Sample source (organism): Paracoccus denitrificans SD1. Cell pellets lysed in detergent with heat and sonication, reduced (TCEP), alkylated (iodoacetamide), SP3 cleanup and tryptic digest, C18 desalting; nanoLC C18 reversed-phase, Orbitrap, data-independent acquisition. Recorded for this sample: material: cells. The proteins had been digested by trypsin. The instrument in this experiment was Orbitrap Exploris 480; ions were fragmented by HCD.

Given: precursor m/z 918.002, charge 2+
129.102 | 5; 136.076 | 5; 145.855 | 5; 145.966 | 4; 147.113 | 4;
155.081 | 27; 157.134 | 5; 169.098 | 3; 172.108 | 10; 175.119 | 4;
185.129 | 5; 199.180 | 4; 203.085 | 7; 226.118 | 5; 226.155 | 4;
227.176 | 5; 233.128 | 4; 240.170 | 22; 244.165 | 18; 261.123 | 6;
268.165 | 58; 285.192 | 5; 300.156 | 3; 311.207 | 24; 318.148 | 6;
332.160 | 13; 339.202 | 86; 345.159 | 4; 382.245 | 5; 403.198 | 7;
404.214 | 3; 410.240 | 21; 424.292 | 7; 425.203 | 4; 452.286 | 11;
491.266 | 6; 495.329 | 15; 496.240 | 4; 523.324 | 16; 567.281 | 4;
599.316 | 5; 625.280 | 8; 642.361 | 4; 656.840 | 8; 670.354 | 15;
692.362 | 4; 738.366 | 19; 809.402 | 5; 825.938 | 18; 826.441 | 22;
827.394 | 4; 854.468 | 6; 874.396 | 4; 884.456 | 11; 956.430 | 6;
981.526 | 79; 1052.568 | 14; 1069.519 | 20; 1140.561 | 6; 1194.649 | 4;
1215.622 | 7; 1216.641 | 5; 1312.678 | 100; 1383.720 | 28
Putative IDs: {"ALPGIAPYAPPTEAELPK": "99%"}
Formula: C86H135N19O25
Monoisotopic mass: 1833.9877 Da
Cleavages seen: 9 of 17
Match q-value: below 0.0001
Protein: Isochorismatase (Pden_2383, A1B4M9)
Position in protein: 2-19
Species: Paracoccus denitrificans
Order not shown by the fragments: A1-L2, P3-G4, P10-L16
Marked peaks: 129.102 [y1-H2O], 136.076 [Imm-Y], 147.113 [y1], 155.081 [int(PG)], 157.134 [a2], 169.098 [int(AP)], 185.129 [b2], 226.155 [y2-H2O], 233.128 [int(PY-CO)], 244.165 [y2], 261.123 [int(PY)], 268.165 [int(LPG)], 311.207 [a4], 332.160 [int(APY)], 339.202 [b4], 403.198 [int(APYA)], 424.292 [a5], 425.203 [int(PPTE)], 452.286 [b5], 491.266 [y9++], 495.329 [a6], 496.240 [int(PPTEA)], 523.324 [b6], 599.316 [y11-H2O++], 625.280 [int(PPTEAE)], 656.840 [y12++], 692.362 [y13++], 825.938 [y16++], 826.441 [y16++ M+1], 981.526 [y9], 1052.568 [y10], 1215.622 [y11], 1312.678 [y12], 1383.720 [y13]